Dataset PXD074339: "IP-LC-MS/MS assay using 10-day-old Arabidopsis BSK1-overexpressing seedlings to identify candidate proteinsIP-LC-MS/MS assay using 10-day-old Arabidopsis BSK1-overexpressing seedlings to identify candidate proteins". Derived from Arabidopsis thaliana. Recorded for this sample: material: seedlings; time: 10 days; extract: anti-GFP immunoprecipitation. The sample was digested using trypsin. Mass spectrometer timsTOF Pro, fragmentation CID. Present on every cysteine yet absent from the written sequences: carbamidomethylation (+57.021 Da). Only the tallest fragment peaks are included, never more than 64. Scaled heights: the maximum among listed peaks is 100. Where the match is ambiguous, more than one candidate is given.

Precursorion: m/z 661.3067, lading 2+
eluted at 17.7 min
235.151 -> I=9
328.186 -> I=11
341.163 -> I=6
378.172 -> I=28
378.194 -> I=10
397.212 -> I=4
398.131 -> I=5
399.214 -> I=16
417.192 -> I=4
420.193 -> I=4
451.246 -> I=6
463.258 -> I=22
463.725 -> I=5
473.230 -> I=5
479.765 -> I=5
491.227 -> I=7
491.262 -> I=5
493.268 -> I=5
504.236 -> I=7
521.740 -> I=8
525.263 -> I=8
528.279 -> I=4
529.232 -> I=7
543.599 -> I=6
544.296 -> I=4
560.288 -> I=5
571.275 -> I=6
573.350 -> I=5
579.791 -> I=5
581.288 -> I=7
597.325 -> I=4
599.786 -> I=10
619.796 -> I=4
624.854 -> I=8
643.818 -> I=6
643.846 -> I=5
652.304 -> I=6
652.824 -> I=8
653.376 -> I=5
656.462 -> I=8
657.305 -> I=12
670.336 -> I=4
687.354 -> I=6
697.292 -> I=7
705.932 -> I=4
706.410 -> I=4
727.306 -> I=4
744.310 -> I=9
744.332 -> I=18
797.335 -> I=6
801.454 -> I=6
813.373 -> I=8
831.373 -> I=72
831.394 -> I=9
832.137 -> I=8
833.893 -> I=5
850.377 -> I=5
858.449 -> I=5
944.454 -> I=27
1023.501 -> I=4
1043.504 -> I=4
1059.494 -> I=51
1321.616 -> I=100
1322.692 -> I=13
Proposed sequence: YVDLSSEESHR
How sure: almost certain
Other contenders: n/a
Mods: none | Monoisotopic mass: 1320.5946 Da | Precursor error: +3.2 ppm | Share of listed intensity explained: 60% | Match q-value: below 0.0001 | Order not fixed by the main ion series: S9-R11
Assigned peaks: y3 = 399.214 | y5 = 657.305 | y6 = 744.332 | y7 = 831.373 | y8 = 944.454 | y9 = 1059.494 | y10^2+ = 579.791 | b3 = 378.172 | b4 = 491.262 | y6-17 = 727.306 | y7-18 = 813.373 | y8-18^2+ = 463.725 | y9-17^2+ = 521.740 | y10-17^2+ = 571.275 | b5-18 = 560.288 | a2 = 235.151 | a4 = 463.258 | prec-18^2+ = 652.304 | prec = 1321.616